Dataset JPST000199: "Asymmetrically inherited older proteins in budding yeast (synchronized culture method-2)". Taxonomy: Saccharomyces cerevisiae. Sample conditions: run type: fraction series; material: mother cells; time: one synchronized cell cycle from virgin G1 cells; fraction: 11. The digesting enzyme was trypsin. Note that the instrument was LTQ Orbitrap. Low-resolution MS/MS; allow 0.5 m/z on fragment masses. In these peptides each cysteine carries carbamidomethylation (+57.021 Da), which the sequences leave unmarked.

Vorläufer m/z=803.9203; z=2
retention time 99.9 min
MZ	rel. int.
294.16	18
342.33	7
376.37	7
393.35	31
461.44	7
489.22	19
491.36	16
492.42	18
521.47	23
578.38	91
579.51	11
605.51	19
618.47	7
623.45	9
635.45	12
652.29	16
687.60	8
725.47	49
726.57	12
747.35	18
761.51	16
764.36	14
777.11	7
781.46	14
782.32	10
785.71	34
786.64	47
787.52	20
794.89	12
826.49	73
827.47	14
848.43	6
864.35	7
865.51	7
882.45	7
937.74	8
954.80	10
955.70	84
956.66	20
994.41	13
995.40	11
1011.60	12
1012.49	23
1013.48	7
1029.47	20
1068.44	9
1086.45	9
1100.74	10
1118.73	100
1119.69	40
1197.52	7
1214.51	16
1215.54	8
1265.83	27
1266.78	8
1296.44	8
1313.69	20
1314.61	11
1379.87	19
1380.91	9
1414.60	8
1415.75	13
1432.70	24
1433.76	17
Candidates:
* INNFYETFGQVLR(+6.02), probability 99%
Formula: C68[13C]6H109N19O21
Calculated monoisotopic mass: 1605.8247 Da
Error: +0.9 ppm
Bonds covered: 11 of 12
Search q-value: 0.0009
Organism: Saccharomyces cerevisiae
Annotation: 294.16 [y2+]; 342.33 [b3+]; 376.37 [y3-NH3+]; 393.35 [y3+]; 461.44 [a4+]; 489.22 [b4+]; 521.47 [y4+]; 578.38 [y5+]; 579.51 [y5+ isotope]; 635.45 [b5-NH3+]; 652.29 [b5+]; 725.47 [y6+]; 726.57 [y6+ isotope]; 747.35 [y12++]; 764.36 [b6-NH3+]; 781.46 [b6+]; 794.89 [prec-H2O++]; 826.49 [y7+]; 827.47 [y7+ isotope]; 864.35 [b7-H2O+]; 865.51 [b7-NH3+]; 882.45 [b7+]; 955.70 [y8+]; 956.66 [y8+ isotope]; 1011.60 [b8-H2O+]; 1012.49 [b8-NH3+]; 1013.48 [b8-NH3+ isotope]; 1029.47 [b8+]; 1068.44 [b9-H2O+]; 1086.45 [b9+]; 1118.73 [y9+]; 1119.69 [y9+ isotope]; 1197.52 [b10-NH3+]; 1214.51 [b10+]; 1215.54 [b10+ isotope]; 1265.83 [y10+]; 1266.78 [y10+ isotope]; 1313.69 [b11+]; 1314.61 [b11+ isotope]; 1379.87 [y11+]; 1380.91 [y11+ isotope]